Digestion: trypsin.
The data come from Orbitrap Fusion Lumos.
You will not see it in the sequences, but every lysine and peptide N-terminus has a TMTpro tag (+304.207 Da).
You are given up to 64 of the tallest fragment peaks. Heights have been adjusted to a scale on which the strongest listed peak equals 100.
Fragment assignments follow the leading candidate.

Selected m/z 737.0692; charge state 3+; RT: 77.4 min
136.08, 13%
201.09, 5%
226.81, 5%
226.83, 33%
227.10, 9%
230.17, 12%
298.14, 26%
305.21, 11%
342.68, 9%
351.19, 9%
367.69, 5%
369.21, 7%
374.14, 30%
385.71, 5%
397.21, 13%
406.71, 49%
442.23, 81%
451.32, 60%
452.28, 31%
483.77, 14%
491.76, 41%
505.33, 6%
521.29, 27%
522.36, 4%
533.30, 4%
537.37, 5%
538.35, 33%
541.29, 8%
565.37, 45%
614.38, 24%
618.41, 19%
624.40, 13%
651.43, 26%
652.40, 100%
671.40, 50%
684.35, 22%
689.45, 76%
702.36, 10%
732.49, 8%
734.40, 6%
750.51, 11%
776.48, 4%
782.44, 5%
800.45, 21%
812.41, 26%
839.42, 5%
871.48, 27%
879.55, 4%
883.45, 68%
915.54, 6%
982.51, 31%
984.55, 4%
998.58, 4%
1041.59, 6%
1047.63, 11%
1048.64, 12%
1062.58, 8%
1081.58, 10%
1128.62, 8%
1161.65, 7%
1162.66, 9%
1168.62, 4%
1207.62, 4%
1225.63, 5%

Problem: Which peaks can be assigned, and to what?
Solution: 451.32 y1, 614.38 y2, 671.40 y3, 800.45 y4, 871.48 y5, 1041.59 y7, 1128.62 y8, 521.29 b2, 684.35 b3, 812.41 b4, 883.45 b5, 982.51 b6, 1081.58 b7, 1168.62 b8, 1225.63 b9, 782.44 y4-H2O, 1207.62 b9-H2O, 136.08 imm Y, 305.21 cleaved tag

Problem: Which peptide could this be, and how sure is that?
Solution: TDYQAVVSGIAEGYK
Match confidence: 0.99
Competing matches: none
Probably mixed in: VTLAPEM(ox)VPAEVISK (3+), giving 505.33 b2, 538.35 y2, 618.41 b3, 651.43 y3, 689.45 b4, 750.51 y4, 879.55 y5, 915.54 b6, 1047.63 y7, 1062.58 b7, 1161.65 b8